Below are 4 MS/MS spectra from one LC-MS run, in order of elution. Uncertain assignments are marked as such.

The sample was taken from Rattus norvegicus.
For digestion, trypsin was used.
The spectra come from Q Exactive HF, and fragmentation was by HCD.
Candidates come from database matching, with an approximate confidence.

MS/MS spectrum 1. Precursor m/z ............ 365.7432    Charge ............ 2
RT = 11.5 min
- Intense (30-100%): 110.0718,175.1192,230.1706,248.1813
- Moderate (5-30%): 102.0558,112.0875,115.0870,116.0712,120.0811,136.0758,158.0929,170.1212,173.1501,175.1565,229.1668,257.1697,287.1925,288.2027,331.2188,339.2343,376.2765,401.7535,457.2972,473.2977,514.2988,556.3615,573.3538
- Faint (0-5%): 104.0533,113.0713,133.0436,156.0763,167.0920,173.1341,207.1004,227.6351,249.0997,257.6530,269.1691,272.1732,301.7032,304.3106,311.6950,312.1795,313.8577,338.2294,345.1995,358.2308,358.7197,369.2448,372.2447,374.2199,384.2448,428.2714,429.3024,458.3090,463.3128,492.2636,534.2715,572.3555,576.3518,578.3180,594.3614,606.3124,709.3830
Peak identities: -
Peptide call: unidentified

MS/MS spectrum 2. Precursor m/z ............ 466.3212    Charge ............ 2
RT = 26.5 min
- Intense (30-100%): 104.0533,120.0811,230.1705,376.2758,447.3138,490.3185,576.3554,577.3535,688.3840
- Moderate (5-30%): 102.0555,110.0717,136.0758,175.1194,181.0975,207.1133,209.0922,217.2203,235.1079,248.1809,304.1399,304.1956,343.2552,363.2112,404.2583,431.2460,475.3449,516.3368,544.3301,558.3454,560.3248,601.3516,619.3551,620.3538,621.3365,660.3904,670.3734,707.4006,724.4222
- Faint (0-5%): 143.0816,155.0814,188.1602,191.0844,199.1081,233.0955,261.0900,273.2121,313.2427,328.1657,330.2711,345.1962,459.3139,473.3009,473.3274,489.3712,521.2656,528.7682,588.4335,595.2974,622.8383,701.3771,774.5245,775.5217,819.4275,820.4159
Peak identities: -
Peptide call: unassigned

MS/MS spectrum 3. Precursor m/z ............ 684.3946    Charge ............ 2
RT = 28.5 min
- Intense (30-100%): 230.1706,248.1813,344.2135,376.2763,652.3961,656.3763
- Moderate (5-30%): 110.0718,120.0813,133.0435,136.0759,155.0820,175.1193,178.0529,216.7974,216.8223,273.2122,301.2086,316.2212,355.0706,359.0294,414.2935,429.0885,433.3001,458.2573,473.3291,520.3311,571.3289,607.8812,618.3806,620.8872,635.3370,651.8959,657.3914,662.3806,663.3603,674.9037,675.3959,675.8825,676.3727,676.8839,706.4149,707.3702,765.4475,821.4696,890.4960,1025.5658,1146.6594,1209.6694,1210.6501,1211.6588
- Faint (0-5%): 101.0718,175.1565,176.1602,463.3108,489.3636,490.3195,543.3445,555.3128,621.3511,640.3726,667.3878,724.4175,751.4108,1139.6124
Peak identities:
  376.2763 y1 +K(tmt)
  706.4149 y4 +AVC(cam)
  301.2086 b1 +(tmt)-A
  414.2935 b2 +L
  662.3806 b4 +M(ox)T
  890.4960 y6-CH4SO
  273.2122 a1
  652.3961 prec-CH4SO^2
  675.3959 prec-H2O^2
  675.8825 prec-NH3^2
  133.0435 immonium C(cam)
  230.1706 whole tag
Peptide call: (tmt)-ALM(ox)TAVC(cam)K(tmt), 0.40

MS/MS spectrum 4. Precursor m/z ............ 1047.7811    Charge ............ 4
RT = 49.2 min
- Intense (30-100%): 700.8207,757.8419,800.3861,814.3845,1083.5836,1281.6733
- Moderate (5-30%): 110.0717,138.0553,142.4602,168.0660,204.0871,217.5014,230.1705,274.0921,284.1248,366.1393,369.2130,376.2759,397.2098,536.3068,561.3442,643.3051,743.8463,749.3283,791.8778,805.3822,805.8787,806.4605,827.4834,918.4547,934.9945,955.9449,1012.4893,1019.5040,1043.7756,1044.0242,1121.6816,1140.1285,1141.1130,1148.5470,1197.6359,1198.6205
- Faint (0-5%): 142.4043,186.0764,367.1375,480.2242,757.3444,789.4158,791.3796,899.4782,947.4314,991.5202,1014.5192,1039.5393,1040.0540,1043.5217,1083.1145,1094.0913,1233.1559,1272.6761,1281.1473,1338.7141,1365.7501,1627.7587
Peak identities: -
Peptide call: none found